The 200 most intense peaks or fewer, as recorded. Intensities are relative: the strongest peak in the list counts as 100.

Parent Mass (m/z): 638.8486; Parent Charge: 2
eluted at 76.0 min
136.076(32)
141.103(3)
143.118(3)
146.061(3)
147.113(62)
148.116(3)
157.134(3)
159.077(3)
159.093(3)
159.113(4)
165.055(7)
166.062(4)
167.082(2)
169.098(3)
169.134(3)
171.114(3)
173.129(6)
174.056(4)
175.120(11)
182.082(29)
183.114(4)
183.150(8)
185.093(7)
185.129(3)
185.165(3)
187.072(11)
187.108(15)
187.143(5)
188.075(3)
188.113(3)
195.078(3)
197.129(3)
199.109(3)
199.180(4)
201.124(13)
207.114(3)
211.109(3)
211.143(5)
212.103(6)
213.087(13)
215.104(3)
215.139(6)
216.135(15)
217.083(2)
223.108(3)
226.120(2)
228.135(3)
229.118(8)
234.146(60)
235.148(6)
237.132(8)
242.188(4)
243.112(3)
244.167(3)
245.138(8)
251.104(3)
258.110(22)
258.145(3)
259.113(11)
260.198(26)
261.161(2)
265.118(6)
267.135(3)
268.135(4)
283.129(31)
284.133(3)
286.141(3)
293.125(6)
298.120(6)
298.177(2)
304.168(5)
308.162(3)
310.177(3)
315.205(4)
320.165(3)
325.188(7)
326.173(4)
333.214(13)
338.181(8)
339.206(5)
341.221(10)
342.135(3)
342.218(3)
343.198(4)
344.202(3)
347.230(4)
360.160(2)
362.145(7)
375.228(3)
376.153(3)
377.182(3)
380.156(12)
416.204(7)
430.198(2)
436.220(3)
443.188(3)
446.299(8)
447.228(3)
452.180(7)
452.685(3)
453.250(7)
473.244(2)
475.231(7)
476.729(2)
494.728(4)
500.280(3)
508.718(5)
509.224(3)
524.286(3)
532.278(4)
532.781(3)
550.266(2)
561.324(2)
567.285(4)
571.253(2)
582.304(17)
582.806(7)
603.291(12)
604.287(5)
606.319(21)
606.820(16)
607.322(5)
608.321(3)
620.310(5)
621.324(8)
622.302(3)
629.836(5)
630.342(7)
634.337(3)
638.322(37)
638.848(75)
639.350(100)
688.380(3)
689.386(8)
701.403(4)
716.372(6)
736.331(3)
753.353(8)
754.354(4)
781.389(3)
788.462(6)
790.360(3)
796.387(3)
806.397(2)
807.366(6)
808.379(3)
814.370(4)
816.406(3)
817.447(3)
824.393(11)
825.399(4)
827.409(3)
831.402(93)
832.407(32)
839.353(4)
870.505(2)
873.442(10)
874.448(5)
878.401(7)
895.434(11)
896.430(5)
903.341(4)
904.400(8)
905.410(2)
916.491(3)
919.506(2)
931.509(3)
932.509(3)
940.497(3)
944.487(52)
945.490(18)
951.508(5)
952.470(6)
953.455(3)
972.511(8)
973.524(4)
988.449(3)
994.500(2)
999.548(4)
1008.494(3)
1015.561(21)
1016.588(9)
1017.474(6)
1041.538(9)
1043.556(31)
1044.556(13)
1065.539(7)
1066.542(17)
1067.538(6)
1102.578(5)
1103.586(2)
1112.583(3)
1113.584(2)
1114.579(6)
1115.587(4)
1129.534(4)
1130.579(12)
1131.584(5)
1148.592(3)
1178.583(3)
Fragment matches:
* 147.113 = y1
* 234.146 = y2
* 333.214 = y3
* 446.299 = y4
* 561.324 = y5
* 931.509 = y8
* 475.231 = b3
* 603.291 = b4
* 716.372 = b5
* 831.402 = b6
* 416.204 = b6^2
* 944.487 = b7
* 1043.556 = b8
* 1130.579 = b9
* 216.135 = y2-H2O
* 315.205 = y3-H2O
* 814.370 = b6-NH3
* 1112.583 = b9-H2O
* 688.380 = a5
* 916.491 = a7
* 1015.561 = a8
* 630.342 = prec-NH3^2
* 638.848 = prec^2
* 148.116 = y1 13C
* 235.148 = y2 13C
* 639.350 = prec^2 13C
* 832.407 = b6 13C
* 932.509 = y8 13C
* 945.490 = b7 13C
* 1044.556 = b8 13C
* 1113.584 = b9-H2O 13C
* 1131.584 = b9 13C
Candidates, best first:
1) [+42.0106]-RFEQIDIVSK - 55%
Precursor neutral mass: 1275.683 Da

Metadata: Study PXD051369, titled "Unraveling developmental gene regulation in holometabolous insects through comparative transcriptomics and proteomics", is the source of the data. The biological source of the sample is Bombyx mori. Recorded for this sample: material: whole animal; time: pupa, day 3 post-pupation; stage: pupa. Digestion protease: trypsin. Data were collected with HCD fragmentation on Orbitrap Exploris 480.